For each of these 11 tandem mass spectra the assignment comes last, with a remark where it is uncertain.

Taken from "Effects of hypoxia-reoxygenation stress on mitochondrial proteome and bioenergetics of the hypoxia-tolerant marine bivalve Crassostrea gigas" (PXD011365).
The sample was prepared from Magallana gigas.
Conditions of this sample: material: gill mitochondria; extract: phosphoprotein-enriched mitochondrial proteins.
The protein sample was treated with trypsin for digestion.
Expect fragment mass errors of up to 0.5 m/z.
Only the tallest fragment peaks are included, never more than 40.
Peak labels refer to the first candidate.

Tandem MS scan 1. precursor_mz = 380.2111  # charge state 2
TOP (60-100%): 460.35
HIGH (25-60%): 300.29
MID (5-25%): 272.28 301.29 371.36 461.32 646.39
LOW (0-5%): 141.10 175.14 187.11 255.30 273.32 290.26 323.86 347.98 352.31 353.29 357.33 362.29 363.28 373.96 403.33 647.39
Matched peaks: 272.28: a3 or y2-H2O, 290.26: y2, 300.29: b3, 371.36: prec-H2O++, 403.33: y3, 460.35: y4, 461.32: y4 M+1
Best candidate: NGKGIDR (0.30)

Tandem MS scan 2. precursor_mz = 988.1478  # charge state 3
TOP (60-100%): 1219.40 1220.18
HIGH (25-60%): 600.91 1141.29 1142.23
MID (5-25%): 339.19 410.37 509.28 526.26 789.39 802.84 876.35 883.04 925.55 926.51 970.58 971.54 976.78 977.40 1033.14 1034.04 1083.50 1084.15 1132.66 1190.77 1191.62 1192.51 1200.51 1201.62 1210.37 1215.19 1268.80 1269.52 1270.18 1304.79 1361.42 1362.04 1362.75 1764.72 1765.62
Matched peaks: none made
Best candidate: unidentified

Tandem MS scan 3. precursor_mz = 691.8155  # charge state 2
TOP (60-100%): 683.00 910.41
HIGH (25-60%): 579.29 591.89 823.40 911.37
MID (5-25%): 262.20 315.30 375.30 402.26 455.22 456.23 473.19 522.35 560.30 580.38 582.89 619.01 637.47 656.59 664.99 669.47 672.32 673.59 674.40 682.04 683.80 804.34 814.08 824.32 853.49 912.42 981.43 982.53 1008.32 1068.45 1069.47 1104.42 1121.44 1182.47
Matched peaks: none made
Best candidate: no peptide assigned

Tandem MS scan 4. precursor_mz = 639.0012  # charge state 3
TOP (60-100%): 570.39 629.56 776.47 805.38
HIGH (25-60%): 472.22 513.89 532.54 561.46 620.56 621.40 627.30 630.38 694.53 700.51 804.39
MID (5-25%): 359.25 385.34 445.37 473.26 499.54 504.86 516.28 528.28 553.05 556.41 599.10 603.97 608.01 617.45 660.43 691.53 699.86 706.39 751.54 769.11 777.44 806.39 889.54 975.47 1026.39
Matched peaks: 445.37: y8++, 504.86: b9-H2O++, 513.89: b9++, 528.28: y5, 553.05: y11++, 561.46: b10-H2O++, 570.39: b10++, 629.56: y6, 694.53: b12++, 751.54: b13++, 776.47: y7, 777.44: y7 M+1, 889.54: y8, 1026.39: b9
Best candidate: QYKDYLSGAIFTNPGLK (0.85)
Elemental formula: C89H135N21O26
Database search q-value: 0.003

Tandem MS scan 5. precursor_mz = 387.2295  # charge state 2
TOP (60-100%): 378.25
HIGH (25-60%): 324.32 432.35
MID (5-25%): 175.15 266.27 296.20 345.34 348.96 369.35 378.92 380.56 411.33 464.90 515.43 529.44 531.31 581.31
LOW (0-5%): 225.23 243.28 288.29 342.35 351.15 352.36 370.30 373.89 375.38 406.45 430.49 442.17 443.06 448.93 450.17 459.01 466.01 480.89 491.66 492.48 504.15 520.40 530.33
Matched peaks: 175.15: y1, 225.23: b2-H2O, 243.28: b2, 266.27: y5++, 288.29: y2, 324.32: b3-H2O, 342.35: b3, 345.34: y3, 378.25: prec-H2O++, 411.33: b4-H2O, 432.35: y4, 531.31: y5, 581.31: b6-H2O
Best candidate: EIVSGLR (0.80)

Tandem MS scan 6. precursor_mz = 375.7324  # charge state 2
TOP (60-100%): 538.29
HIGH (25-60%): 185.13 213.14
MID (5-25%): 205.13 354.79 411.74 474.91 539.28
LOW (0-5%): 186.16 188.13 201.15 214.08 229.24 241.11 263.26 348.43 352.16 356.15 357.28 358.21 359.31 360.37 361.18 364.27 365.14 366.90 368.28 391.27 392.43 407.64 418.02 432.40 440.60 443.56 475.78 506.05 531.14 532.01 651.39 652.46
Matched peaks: none made
Best candidate: unknown

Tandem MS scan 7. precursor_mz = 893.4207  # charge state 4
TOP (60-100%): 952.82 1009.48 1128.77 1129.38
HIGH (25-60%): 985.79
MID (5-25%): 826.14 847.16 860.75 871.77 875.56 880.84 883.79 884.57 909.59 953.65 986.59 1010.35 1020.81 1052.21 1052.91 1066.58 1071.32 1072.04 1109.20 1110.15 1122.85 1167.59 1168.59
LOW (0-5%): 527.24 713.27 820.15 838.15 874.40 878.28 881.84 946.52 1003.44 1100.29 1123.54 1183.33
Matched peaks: none made
Best candidate: unknown

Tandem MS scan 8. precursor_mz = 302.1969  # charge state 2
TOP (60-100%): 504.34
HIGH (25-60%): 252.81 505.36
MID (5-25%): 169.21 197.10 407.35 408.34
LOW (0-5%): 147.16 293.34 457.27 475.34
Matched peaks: none made
Best candidate: no reliable match

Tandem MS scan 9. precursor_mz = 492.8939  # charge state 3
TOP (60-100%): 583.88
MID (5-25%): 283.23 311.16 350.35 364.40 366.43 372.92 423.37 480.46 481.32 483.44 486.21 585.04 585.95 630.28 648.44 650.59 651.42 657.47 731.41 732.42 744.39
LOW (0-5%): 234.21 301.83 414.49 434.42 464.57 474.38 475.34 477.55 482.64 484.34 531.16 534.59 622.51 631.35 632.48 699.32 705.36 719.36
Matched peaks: none made
Best candidate: no peptide assigned

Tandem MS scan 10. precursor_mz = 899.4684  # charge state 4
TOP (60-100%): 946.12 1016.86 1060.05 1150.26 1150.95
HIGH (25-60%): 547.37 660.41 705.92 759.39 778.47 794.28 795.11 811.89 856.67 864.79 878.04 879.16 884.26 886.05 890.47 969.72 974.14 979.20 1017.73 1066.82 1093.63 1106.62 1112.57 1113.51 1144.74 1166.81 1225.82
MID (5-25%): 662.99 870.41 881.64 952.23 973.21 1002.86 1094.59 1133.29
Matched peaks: none made
Best candidate: none found

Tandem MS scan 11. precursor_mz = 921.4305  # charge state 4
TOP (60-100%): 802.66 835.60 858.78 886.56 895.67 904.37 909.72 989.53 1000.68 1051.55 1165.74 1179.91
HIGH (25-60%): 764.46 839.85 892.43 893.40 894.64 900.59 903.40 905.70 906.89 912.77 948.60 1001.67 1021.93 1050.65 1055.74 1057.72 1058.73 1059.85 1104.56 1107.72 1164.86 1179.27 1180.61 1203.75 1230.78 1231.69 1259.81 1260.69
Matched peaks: none made
Best candidate: none found